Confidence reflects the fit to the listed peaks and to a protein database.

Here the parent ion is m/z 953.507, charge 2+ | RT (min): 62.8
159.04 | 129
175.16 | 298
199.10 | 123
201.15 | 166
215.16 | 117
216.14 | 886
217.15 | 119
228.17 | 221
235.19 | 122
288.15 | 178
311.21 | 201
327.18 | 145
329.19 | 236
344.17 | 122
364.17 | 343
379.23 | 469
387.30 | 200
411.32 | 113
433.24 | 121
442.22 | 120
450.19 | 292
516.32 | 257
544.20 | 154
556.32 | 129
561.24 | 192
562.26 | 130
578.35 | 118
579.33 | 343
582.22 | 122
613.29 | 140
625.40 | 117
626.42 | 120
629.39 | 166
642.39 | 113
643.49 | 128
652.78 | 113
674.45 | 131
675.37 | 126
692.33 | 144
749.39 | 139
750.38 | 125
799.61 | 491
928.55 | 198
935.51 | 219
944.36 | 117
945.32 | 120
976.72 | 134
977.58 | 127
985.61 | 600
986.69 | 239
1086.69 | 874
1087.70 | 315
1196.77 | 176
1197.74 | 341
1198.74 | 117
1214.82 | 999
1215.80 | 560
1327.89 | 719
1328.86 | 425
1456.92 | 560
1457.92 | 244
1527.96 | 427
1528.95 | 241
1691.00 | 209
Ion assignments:
175.16: y1 +R
288.15: y2 +L
387.30: y3 +V
516.32: y4 +E
629.39: y5 +I
799.61: y7 +GL
928.55: y8 +E
985.61: y9 +G
1086.69: y10 +T
1214.82: y11 +Q
1327.89: y12 +I
1456.92: y13 +E
1527.96: y14 +A
1691.00: y15 +Y
216.14: b2 +SQ
379.23: b3 +Y
450.19: b4 +A
579.33: b5 +E
692.33: b6 +I
1196.77: y11-H2O
1197.74: y11-NH3
199.10: b2-NH3
433.24: b4-NH3
561.24: b5-H2O
674.45: b6-H2O
986.69: y9+i
1087.70: y10+i
1198.74: y11-NH3+i
1215.80: y11+i
1328.86: y12+i
1457.92: y13+i
1528.95: y14+i
Possible identities: {"SQYAEIQTGEGLIEVLR": "almost certain, 99%"}
Modifications: none
Formula: C83H136N22O29
Calculated mass: 1904.9844 Da
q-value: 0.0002
Source protein: Dynein heavy chain, putative (Tb07.29K4.310, Q57VT8)
Position in protein: 2374-2390
Protein's organism: Trypanosoma brucei
Neutral mass: 1904.999 Da

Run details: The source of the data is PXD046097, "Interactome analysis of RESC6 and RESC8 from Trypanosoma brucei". The sample was sourced from Trypanosoma brucei. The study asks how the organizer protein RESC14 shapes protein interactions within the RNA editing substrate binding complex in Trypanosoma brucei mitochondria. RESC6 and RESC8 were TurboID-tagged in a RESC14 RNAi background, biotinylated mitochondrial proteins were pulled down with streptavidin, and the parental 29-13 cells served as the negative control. Sample details: strain: procyclic form 29-13; material: mitochondrial extract; extract: streptavidin pulldown of biotinylated proteins; genotype: RESC8-TurboID, RESC14 RNAi. Protease used: trypsin. The instrument was Orbitrap Fusion Lumos, and the fragmentation method was HCD. Fragment masses are of low resolution, good to about 0.5 m/z.